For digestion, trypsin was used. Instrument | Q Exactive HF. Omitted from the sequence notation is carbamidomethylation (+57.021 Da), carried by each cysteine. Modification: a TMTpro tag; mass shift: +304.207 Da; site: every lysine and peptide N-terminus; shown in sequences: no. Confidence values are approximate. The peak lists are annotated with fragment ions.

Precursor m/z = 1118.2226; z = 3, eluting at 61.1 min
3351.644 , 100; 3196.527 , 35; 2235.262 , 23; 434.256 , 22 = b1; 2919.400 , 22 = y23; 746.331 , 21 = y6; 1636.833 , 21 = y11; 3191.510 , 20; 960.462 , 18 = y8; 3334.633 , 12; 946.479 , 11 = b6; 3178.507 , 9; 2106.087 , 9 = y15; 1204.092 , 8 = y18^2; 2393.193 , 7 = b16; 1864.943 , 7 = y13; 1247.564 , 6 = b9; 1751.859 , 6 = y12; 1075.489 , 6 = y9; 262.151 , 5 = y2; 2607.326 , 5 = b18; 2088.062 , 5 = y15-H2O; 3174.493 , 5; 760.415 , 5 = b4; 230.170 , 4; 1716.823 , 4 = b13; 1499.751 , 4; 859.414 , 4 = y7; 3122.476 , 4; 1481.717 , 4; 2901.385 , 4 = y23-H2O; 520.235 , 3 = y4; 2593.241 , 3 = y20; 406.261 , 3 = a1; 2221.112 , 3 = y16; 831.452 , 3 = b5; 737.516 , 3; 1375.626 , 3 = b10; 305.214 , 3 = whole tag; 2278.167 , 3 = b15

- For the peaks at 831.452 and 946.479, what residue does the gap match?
  gap=115.027; residue=aspartate (D); residue mass=115.027

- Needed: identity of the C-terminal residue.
  The residue is arginine (R).

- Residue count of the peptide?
  It contains 24 residues.

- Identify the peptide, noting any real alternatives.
  EPTQADGEDQILDKEDTLPEEESR - confident, 99%

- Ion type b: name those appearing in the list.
  b1, b4, b5, b6, b9, b10, b13, b15, b16 and b18.

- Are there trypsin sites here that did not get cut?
  1, located after K14.

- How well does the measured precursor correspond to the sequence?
  Error in ppm: +0.3 (calculated m/z 1118.2223).

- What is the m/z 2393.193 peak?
  m/z 2393.193 = b16; the first 16 residues (EPTQADGEDQILDKED), charge 1+.